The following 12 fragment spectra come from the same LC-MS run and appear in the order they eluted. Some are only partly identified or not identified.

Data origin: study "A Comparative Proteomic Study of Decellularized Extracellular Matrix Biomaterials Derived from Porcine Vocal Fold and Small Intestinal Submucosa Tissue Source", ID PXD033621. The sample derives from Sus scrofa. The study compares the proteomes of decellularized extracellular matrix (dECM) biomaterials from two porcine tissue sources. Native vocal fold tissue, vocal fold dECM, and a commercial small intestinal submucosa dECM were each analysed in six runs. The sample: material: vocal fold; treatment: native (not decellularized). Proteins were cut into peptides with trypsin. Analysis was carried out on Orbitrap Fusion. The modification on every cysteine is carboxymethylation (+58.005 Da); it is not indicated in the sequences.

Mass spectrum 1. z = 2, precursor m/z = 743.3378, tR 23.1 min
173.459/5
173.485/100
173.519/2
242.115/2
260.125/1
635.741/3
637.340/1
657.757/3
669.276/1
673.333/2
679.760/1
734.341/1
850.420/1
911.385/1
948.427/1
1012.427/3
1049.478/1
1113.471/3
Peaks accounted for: 669.276 y5; 911.385 y7; 1012.427 y8; 1113.471 y9; 260.125 b3; 948.427 y8-64; 1049.478 y9-64; 242.115 b3-18; 734.341 parent-18^2
Possible peptides:
- TGTLTTNQM(+15.99)SVCR (90%)
Modifications: oxidation on M9 | Monoisotopic mass: 1484.6599 Da | Intensity explained: 12% | Cleavages seen: 5 of 12 | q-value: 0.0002

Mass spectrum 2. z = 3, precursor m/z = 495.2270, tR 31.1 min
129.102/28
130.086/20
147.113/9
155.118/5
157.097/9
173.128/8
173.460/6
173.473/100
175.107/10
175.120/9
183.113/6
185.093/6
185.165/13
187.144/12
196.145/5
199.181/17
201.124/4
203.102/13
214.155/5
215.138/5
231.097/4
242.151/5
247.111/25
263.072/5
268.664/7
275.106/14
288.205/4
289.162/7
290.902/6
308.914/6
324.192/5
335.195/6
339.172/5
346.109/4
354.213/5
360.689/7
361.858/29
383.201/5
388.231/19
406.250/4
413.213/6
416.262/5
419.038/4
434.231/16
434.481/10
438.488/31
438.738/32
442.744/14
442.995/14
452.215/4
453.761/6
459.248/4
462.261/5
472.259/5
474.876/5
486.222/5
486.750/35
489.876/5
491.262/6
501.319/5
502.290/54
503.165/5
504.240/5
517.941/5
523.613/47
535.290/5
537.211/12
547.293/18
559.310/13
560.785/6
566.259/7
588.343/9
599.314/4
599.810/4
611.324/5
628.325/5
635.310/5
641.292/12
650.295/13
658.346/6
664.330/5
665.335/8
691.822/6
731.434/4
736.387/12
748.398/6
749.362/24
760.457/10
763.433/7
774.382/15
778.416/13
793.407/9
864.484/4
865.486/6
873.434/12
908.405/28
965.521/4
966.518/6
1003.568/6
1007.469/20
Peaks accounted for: 147.113 y1; 406.250 y3; 535.290 y4; 664.330 y5; 908.405 y7; 1007.469 y8; 504.240 y8^2; 560.785 y9^2; 641.292 y10^2; 691.822 y11^2; 203.102 b2; 129.102 y1-18; 130.086 y1-17; 185.093 b2-18; 346.109 b3-18; 175.107 a2
Possible peptides:
- TTCLVDEEEMKK (90%)
Modifications: only the fixed ones | Monoisotopic mass: 1482.6582 Da | Intensity explained: 16% | Cleavages seen: 9 of 11 | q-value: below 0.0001

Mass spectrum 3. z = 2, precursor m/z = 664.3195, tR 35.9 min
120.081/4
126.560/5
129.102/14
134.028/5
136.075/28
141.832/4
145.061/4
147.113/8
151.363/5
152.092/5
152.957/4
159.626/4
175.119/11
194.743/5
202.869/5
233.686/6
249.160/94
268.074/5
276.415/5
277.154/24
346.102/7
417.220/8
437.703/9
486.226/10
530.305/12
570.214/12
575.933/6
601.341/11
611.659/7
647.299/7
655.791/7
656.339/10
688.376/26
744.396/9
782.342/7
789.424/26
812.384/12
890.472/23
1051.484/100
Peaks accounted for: 175.119 y1; 417.220 y3; 530.305 y4; 601.341 y5; 688.376 y6; 789.424 y7; 890.472 y8; 1051.484 y9; 277.154 b2; 249.160 a2; 136.075 Y immonium
Possible peptides:
- YICTTSAIQNR (99%)
Modifications: only the fixed ones | Monoisotopic mass: 1326.6238 Da | Intensity explained: 65% | Cleavages seen: 8 of 10 | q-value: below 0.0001

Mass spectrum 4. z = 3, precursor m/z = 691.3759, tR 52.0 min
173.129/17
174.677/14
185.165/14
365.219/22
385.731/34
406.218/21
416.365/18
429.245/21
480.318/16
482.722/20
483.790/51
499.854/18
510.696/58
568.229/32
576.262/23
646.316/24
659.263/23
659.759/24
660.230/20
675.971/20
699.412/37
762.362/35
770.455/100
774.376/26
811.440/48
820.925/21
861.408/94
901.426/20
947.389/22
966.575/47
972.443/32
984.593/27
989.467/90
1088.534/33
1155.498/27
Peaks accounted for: 646.316 y5; 774.376 y6; 861.408 y7; 989.467 y8; 1088.534 y9; 699.412 b7; 770.455 b8; 385.731 b8^2; 984.593 b10; 972.443 y8-17; 966.575 b10-18; 483.790 b10-18^2
Possible peptides:
- RVLTGTAALTVQSQEDNLR (90%)
Modifications: none | Monoisotopic mass: 2071.1022 Da | Intensity explained: 52% | Cleavages seen: 7 of 18 | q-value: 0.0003

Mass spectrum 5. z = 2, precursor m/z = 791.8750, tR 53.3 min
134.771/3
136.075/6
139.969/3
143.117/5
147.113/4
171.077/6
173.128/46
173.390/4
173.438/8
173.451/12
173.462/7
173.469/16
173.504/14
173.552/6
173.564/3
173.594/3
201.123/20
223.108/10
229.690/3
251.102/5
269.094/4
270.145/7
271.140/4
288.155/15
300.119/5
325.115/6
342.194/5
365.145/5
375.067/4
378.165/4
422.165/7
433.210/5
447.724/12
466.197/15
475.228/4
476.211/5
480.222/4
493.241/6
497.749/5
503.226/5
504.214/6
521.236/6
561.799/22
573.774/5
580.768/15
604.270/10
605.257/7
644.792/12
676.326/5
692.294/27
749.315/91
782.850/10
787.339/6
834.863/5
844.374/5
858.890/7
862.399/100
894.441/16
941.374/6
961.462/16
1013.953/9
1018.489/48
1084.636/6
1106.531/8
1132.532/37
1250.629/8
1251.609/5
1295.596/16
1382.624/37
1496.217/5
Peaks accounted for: 147.113 y1; 466.197 y4; 692.294 y6; 749.315 y7; 862.399 y8; 961.462 y9; 1018.489 y10; 1132.532 y11; 1295.596 y12; 1382.624 y13; 201.123 b2; 288.155 b3; 270.145 b3-18; 433.210 b4-18; 604.270 b6-18; 605.257 b6-17; 173.128 a2; 223.108 SY-28 internal; 251.102 SY internal; 271.140 NGV internal; 365.145 SYN internal; 422.165 SYNG internal; 136.075 Y immonium
Possible peptides:
- TVSYNGVLGPECGTK (99%)
Modifications: only the fixed ones | Monoisotopic mass: 1581.7345 Da | Intensity explained: 62% | Cleavages seen: 10 of 14 | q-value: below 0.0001

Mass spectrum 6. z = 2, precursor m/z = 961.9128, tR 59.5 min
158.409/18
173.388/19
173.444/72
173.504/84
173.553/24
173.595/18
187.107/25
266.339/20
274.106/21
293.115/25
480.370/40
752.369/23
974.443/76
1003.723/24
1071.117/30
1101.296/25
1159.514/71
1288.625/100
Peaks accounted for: 974.443 y9; 1159.514 y11; 187.107 a2
Possible peptides:
- DVSADFEGQGPECAQGVR (60%)

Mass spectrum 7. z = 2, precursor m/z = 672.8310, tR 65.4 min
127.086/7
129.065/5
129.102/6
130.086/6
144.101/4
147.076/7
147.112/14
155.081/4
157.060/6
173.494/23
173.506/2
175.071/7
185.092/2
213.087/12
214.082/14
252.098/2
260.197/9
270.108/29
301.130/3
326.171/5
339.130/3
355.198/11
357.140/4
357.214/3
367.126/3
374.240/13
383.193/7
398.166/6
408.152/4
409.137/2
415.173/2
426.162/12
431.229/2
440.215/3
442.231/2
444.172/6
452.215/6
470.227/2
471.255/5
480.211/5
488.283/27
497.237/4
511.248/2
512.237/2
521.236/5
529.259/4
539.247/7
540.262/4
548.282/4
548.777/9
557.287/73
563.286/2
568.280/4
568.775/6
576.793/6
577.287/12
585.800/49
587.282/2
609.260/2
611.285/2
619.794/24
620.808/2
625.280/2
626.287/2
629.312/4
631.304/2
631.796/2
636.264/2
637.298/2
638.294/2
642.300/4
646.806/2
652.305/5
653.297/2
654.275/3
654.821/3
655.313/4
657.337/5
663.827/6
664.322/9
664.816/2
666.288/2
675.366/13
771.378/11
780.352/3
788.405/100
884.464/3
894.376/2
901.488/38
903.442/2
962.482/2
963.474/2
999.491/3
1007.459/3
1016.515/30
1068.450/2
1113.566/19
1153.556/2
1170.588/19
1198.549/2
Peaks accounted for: 147.112 y1; 260.197 y2; 374.240 y3; 488.283 y4; 788.405 y6; 901.488 y7; 1016.515 y8; 1113.566 y9; 557.287 y9^2; 1170.588 y10; 585.800 y10^2; 629.312 y11^2; 175.071 b2; 444.172 b5; 1198.549 b11; 129.102 y1-18; 130.086 y1-17; 357.214 y3-17; 471.255 y4-17; 657.337 y5-17; 771.378 y6-17; 884.464 y7-17; 999.491 y8-17; 548.282 y9-18^2; 548.777 y9-17^2; 1153.556 y10-17; 576.793 y10-18^2; 577.287 y10-17^2; 157.060 b2-18; 214.082 b3-18; 426.162 b5-18; 539.247 b6-18; 654.275 b7-17; 147.076 a2; 663.827 parent-18^2; 664.322 parent-17^2; 127.086 GP-28 internal; 155.081 GP internal; 185.092 PD-28 internal; 213.087 PD internal; 270.108 GPD internal; 301.130 NW internal; 326.171 PDL internal; 357.140 SGPD internal; 383.193 GPDL internal; 415.173 NWN internal; 440.215 PDLN internal
Possible peptides:
- SSGPDLNWNNLK (99%)
Modifications: none | Monoisotopic mass: 1343.6470 Da | Intensity explained: 74% | Cleavages seen: 10 of 11 | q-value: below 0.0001

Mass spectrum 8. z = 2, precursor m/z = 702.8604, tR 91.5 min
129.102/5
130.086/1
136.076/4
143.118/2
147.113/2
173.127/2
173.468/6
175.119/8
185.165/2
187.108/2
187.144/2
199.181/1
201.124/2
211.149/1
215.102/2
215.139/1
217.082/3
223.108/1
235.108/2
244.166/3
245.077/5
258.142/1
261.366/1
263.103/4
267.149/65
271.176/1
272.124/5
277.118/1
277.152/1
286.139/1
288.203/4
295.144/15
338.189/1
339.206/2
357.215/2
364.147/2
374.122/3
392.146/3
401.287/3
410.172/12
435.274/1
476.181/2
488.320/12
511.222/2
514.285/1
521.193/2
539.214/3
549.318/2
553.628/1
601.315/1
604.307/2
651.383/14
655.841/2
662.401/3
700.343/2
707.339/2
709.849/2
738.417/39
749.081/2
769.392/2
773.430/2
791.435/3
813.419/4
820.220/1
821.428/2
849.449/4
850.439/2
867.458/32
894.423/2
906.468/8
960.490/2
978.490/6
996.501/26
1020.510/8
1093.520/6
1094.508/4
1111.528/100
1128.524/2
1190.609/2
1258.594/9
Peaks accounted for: 175.119 y1; 288.203 y2; 435.274 y3; 549.318 y4; 662.401 y5; 791.435 y6; 906.468 y7; 1020.510 y8; 1190.609 y10; 215.102 b2; 272.124 b3; 271.176 y2-17; 773.430 y6-18; 187.108 a2
Possible peptides:
- VDGLNDEINFLR (90%)
Modifications: none | Monoisotopic mass: 1403.7045 Da | Intensity explained: 10% | Cleavages seen: 10 of 11 | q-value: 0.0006

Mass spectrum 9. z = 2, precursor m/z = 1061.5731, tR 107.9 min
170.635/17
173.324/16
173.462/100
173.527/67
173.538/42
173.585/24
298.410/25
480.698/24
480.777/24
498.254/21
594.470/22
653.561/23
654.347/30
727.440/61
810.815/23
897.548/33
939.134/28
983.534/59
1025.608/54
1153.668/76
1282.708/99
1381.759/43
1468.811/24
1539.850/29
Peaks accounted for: 727.440 y7; 897.548 y9; 1025.608 y11; 1153.668 y13; 1282.708 y14; 1468.811 y16; 1539.850 y17; 983.534 y21^2; 654.347 b7
Possible peptides:
- GVPESLASVEGAGAGLPALDLAK (90%)
Modifications: none | Monoisotopic mass: 2121.1317 Da | Intensity explained: 48% | Cleavages seen: 8 of 22 | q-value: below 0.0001

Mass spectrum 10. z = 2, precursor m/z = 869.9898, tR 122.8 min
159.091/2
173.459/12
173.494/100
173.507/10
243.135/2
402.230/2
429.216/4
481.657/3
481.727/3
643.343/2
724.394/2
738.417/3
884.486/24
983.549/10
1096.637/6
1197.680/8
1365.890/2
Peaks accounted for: 884.486 y8; 983.549 y9; 1096.637 y10; 1197.680 y11; 243.135 b2; 429.216 b3; 643.343 b5; 738.417 b6-18; 159.091 W immonium
Possible peptides:
- LEWLTLVPNAVNLEK (90%)
Modifications: none | Monoisotopic mass: 1737.9665 Da | Intensity explained: 32% | Cleavages seen: 6 of 14 | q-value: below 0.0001

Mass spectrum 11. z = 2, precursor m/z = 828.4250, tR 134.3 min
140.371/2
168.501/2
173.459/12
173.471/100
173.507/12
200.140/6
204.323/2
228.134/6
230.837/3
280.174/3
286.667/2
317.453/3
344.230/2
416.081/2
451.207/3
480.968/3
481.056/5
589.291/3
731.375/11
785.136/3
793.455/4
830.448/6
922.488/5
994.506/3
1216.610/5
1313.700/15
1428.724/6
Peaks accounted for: 793.455 y7; 922.488 y8; 1313.700 y11; 1428.724 y12; 228.134 b2; 200.140 a2
Possible peptides:
- NLDPFFEAYISALR (90%)
Modifications: none | Monoisotopic mass: 1654.8355 Da | Intensity explained: 18% | Cleavages seen: 4 of 13 | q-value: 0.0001

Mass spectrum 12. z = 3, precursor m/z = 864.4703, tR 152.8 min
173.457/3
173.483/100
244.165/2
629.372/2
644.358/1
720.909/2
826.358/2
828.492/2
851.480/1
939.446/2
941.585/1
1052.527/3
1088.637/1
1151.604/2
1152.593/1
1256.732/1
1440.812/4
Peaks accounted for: 244.165 y2; 644.358 y6; 828.492 y8; 941.585 y9; 1088.637 y10; 1256.732 y12; 1440.812 y14; 720.909 y14^2; 826.358 b8; 939.446 b9; 1052.527 b10; 1151.604 b11
Possible peptides:
- NADPGELELIVPSPAFILAAESLPK (90%)
Modifications: none | Monoisotopic mass: 2590.3894 Da | Intensity explained: 17% | Cleavages seen: 10 of 24 | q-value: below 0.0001